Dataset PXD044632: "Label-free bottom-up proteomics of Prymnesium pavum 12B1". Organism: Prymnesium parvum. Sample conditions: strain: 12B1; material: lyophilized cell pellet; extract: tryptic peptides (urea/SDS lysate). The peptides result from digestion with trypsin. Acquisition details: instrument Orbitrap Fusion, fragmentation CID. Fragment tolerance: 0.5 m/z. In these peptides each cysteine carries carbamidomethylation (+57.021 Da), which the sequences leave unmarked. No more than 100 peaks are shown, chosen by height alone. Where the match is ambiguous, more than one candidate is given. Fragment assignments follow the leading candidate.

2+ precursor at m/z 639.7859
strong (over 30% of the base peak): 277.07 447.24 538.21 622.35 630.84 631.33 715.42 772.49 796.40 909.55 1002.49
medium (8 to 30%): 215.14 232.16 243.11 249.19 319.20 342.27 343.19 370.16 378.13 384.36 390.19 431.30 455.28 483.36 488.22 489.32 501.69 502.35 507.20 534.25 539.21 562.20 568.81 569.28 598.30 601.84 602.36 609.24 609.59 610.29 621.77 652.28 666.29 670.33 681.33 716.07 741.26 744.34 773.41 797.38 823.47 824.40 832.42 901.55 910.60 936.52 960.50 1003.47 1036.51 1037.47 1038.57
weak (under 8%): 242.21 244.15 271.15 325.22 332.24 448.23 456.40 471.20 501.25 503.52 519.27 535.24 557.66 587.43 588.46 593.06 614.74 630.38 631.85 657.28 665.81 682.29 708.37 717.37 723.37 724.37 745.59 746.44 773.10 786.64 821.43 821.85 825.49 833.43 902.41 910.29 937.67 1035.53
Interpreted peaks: b_2 = 277.07, b_3 = 378.13, y_8(2+) = 501.69, b_4 = 507.20, y_4 = 538.21, y_4 isotope = 539.21, y_5 = 609.24, precursor-H2O(2+) = 630.84, b_5-H2O = 652.28, b_5 = 670.33, b_6 = 741.26, y_6 = 772.49, y_8 = 1002.49, y_8 isotope = 1003.47
Proposed peptide: FETEYAPMYK
Match probability: 99%
Could also be: none
PTMs: none
Calculated mass: 1277.5638 Da
Intensity explained: 27%
Protein: NADP-dependent oxidoreductase domain-containing protein (AB1Y20_005318, A0AB34J3Y8)
Residues: 242-251
Species: Prymnesium parvum
Measured neutral mass: 1277.557 Da